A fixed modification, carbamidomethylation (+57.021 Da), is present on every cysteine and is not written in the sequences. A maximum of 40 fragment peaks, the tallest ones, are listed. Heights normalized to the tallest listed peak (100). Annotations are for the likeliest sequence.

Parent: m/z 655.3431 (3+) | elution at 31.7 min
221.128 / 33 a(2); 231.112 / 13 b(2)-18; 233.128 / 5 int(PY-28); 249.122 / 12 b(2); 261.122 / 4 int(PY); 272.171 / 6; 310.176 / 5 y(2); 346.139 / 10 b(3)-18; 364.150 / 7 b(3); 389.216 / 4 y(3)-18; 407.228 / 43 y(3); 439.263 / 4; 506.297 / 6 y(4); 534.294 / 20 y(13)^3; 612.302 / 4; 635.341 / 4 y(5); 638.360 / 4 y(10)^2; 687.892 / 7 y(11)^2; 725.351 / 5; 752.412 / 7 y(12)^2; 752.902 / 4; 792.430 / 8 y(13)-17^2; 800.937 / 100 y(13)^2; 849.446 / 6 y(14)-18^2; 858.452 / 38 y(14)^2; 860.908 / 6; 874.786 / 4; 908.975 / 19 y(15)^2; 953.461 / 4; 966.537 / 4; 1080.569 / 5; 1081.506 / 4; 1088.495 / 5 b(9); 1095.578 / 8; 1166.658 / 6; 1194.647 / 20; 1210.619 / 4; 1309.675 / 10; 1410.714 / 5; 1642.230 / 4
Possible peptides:
1. FTDPEVQRDIKEVPYK (0.99)
Modified residues: none | Mass error: +1.2 ppm | Explained intensity: 77% | Backbone bonds with an ion: 11 of 15 | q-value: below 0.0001 | Protein match: Iron-sulfur cluster biogenesis chaperone, mitochondrial (CTHT_0033740, G0S5V3) | Residues: 116-131 | Organism: Chaetomium thermophilum | Residues the ladder does not order: Q7-D9, I10-K11, Y15-K16

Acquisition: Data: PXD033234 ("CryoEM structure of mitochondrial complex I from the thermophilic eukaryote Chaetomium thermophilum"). Source species: Thermochaetoides thermophila. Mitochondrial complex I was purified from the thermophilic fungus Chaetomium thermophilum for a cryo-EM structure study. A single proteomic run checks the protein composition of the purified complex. Sample details: material: purified mitochondrial complex I. Enzymatic digestion was performed using trypsin. How were the spectra acquired? On Orbitrap Fusion Lumos, using HCD.